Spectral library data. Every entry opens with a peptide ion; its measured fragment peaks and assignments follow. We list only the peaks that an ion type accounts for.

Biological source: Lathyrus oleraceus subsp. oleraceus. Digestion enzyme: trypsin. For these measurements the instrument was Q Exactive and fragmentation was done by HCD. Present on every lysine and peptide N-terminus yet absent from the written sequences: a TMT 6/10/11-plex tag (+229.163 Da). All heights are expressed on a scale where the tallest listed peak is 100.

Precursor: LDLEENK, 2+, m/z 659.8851
230.170  100% tag ion
315.259  12% a1
343.254  11% b1
376.275  16% y1
458.281  49% b2
473.293  3% y2-NH3
490.319  14% y2
543.371  3% a3
571.366  8% b3
619.360  9% y3
672.412  3% a4
700.407  14% b4
748.404  6% y4
801.456  4% a5
829.450  8% b5
861.486  8% y5
943.493  4% b6
976.515  4% y6
Confidence in the match: confident, 99%

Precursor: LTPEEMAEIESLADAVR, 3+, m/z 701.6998
143.118  5% AV-CO internal
158.092  6% y1-NH3
171.113  5% AV internal
173.092  3% AE-CO internal
173.128  6% SL-CO internal
175.090  4% MA-CO internal
175.119  36% y1
187.071  4% AD internal
199.071  4% ES-H2O internal
201.087  13% AE internal
201.123  4% SL internal
203.085  3% MA internal
215.139  10% EI-CO internal
217.082  3% ES internal
227.102  5% PE internal
230.170  15% tag ion
243.134  6% EI internal
257.161  6% y2-NH3
258.108  7% ADA internal
274.187  4% y2
300.155  5% LAD internal
312.154  10% IES-H2O internal
315.258  7% a1
328.198  4% y3-NH3
330.165  3% IES internal
332.127  3% EMA internal
343.254  23% b1
345.224  51% y3
356.145  5% PEE internal
387.188  3% SLAD internal
416.307  4% a2
426.291  5% b2-H2O
444.302  46% b2
460.251  13% y4
531.288  22% y5
642.402  5% a4
644.370  10% y6
670.397  29% b4
731.404  25% y7
771.443  15% a5
781.430  4% b5-H2O
799.439  100% b5
842.442  6% y8-H2O
860.447  24% y8
902.487  3% a6
930.480  17% b6
973.530  12% y9
1001.517  10% b7
1102.574  7% y10
1130.558  15% b8
1173.614  2% y11
Confidence in the match: confident, 99%

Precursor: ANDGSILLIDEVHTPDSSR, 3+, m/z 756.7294
110.072  88% Imm-H
158.092  10% y1-NH3
175.119  44% y1
199.180  20% IL-CO internal
201.124  10% SI internal
213.087  10% PD internal
227.175  7% IL internal
229.118  10% ID internal
230.170  62% tag ion
237.135  13% VH internal
239.114  19% HT internal
245.077  8% DE internal
262.150  9% y2
301.207  11% b1
331.173  7% y3-H2O
349.183  67% y3
387.153  6% PDSS internal
415.250  8% b2
530.278  37% b3
544.234  7% y5-NH3
561.263  56% y5
646.334  27% a5
656.316  23% b5-H2O
662.308  18% y6
674.330  100% b5
759.418  27% a6
787.414  91% b6
799.367  15% y7
898.438  8% y8
900.499  64% b7
1013.582  13% b8
1027.472  8% y9
1255.591  11% y11
Confidence in the match: confident, 99%

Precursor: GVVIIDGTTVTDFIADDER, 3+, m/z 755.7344
120.081  17% Imm-F
158.092  6% y1-NH3
173.056  5% DG internal
173.128  10% TV-CO internal
175.119  31% y1
183.113  3% TV-H2O internal
201.123  7% TV internal
217.082  10% TD internal
229.118  9% ID internal
230.170  6% tag ion
233.165  5% FI-CO internal
235.108  4% DF-CO internal
245.076  3% DE internal
261.159  3% FI internal
263.103  5% DF internal
286.153  4% y2-H2O
287.134  6% y2-NH3
287.191  10% b1
302.098  4% ADD internal
304.161  75% y2
342.202  4% IID internal
358.265  12% a2
364.150  7% TDF internal
386.259  35% b2
419.188  20% y3
457.334  11% a3
485.328  93% b3
534.215  5% y4
570.417  10% a4
598.412  100% b4
605.252  16% y5
711.496  25% b5
718.336  11% y6
826.523  27% b6
865.404  19% y7
883.544  10% b7
966.582  6% b8-H2O
980.430  7% y8
984.592  3% b8
1067.629  5% b9-H2O
1081.479  12% y9
1180.546  4% y10
Confidence in the match: confident, 99%